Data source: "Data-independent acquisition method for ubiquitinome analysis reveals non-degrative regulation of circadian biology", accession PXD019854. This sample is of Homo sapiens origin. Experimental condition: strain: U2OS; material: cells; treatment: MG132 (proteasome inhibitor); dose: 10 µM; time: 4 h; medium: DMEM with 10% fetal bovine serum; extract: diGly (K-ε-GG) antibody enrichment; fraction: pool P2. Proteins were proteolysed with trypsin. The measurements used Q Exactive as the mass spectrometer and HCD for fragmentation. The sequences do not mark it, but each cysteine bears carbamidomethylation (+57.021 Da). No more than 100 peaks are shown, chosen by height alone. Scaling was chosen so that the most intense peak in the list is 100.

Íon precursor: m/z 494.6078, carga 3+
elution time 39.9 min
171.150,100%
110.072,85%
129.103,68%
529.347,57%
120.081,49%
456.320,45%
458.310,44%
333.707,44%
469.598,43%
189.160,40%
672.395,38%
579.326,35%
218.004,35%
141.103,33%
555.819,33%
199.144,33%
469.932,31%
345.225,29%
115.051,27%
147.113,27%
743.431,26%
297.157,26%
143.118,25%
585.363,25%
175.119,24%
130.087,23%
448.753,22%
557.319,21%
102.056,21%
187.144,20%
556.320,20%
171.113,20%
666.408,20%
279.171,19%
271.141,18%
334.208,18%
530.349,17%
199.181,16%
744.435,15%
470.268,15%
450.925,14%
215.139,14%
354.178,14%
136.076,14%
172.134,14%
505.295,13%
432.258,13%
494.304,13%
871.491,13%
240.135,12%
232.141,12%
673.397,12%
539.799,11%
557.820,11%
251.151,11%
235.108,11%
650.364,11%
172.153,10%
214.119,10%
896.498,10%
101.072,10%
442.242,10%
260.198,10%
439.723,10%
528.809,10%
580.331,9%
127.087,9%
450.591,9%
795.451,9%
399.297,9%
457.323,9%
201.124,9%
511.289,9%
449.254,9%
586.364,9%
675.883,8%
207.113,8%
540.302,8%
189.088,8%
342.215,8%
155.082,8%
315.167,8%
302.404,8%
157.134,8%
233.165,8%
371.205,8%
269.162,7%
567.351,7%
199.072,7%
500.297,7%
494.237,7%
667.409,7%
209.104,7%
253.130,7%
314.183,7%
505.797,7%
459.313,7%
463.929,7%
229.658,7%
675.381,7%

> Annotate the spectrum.
immonium H (110.072) | y5 (529.347) | y4 (458.310) | y6 2+ (333.707) | y10 2+ (555.819) | y3 (345.225) | y1 (175.119) | y8 2+ (448.753) | a1 (102.056) | y10 2+ M+1 (556.320) | y6 (666.408) | y6 2+ M+1 (334.208) | y5 M+1 (530.349) | b2-H2O (354.178) | y9 2+ (505.295) | y2 (232.141) | y8 (896.498) | y7 (795.451) | y8 2+ M+1 (449.254) | y6 M+1 (667.409) | y9 2+ M+1 (505.797) | y4 M+1 (459.313) | y4 2+ (229.658)

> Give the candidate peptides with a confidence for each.
- EK[+114.0429]TLTEHALLGR (0.99)